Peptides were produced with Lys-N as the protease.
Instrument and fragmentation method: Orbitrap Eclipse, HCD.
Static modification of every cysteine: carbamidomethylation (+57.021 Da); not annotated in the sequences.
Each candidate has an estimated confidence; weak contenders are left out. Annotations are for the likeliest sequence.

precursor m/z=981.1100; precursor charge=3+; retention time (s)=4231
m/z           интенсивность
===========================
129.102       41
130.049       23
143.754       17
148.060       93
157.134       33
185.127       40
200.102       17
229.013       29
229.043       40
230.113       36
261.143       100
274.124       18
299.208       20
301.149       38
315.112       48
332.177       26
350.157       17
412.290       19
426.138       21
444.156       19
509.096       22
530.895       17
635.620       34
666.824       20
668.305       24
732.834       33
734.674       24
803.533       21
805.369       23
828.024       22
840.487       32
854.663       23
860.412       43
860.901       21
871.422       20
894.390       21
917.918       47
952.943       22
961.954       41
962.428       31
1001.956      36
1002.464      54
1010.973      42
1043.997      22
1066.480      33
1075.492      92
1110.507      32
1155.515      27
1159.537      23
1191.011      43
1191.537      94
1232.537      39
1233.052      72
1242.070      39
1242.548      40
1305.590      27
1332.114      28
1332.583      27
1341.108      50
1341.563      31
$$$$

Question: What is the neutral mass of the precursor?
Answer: By the relation M = (m/z − 1.00728) × 3, M is 2940.308 Da.

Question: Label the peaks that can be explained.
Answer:
130.049	y1-H2O+
148.060	y1+
157.134	internal AL-CO
185.127	internal AL
200.102	internal QA
230.113	internal TQ
261.143	y2+
299.208	b3+
301.149	internal ATQ
332.177	y3+
412.290	b4+
666.824	b12++
840.487	b8+
860.412	b15++
917.918	b16++
1001.956	b18-H2O++
1002.464	y9-H2O+
1010.973	b18++
1066.480	b19-H2O++
1075.492	b19++
1155.515	b20++
1191.011	b21++
1232.537	b22-H2O++
1233.052	b22-NH3++
1305.590	b23++
1332.114	b24-H2O++
1332.583	y12-H2O+
1341.108	b24++

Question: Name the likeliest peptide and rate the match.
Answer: KAVIKNADM[Oxidation]SEEMQQDSVECATQALE
Estimated probability: 85%
Lower-ranked matches: KAVIKNADMSEEM[Oxidation]QQDSVECATQALE, probability 15%
The doubt is over which residue is modified.

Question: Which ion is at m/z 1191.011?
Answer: Ion b21++ is the peak at m/z 1191.011: the first 21 residues (KAVIKNADMSEEMQQDSVECA), charge 2+.

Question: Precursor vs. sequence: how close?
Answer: That is an error of -2.4 ppm, since the calculated m/z is 981.1123.

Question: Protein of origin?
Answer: Dynein light chain 1, cytoplasmic (DYNLL1, P63167), residues 5 to 30.

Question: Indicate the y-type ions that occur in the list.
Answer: y1, y2 and y3.